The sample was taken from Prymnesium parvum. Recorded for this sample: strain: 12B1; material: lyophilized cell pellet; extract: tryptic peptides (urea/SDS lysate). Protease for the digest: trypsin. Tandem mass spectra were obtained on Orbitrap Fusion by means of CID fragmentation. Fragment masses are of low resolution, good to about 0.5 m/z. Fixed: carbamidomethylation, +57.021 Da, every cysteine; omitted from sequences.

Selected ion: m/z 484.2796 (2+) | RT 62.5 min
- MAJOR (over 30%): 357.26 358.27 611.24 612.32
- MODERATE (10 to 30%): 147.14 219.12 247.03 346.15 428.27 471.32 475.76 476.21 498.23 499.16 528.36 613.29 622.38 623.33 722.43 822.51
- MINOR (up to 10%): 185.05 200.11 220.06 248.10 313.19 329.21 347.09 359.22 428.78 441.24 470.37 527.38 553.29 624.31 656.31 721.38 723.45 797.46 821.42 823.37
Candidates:
1. (+42.01)-AAQQGLPIK, near certain, 99%
Modified residues: acetylation on the N-terminus; Elemental formula: C43H74N12O13; Theoretical neutral mass: 966.5498 Da; Source protein: Clathrin heavy chain linker core motif domain-containing protein (AB1Y20_005213, A0AB34J3M4); Position in protein: 2-10; Protein's organism: Prymnesium parvum; Observed mass: 966.545 Da
Peak labels: 147.14 y1 | 185.05 b2 | 313.19 b3 | 357.26 y3 | 441.24 b4 | 470.37 y4 | 498.23 b5 | 527.38 y5 | 611.24 b6 | 821.42 b8